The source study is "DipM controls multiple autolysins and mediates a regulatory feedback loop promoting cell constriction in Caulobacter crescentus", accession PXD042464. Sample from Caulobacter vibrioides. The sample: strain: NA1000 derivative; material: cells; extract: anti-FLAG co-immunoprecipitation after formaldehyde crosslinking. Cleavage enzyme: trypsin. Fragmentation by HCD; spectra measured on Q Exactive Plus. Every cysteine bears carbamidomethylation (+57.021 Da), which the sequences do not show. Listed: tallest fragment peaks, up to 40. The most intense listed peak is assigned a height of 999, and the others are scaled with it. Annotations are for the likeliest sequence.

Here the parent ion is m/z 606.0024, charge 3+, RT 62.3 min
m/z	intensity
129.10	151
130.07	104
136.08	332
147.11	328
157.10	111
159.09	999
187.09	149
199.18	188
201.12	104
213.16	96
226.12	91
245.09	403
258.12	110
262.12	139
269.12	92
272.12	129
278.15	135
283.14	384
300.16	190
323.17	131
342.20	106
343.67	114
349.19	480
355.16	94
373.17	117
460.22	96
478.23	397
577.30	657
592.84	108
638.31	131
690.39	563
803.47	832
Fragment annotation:
147.11	y1
278.15	y2
349.19	y3
478.23	y4
577.30	y5
690.39	y6
803.47	y7
157.10	b2
272.12	b3
373.17	b4
460.22	y4-H2O
592.84	y11-H2O++
355.16	b4-H2O
129.10	a2
201.12	int TV
213.16	int IV
300.16	int VEA
342.20	int IVE
Proposed peptide: VGDTVAAGQTLLIVEAMK - 99%
Modified residues: none | Share of listed intensity explained: 58% | Bonds covered: 10 of 17 | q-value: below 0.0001 | Source protein: Biotin carboxyl carrier protein of acetyl-CoA carboxylase (CCNA_01960, A0A0H3C9I8) | Neutral mass: 1814.985 Da | Order not shown by the fragments: V1-G2, V5-L11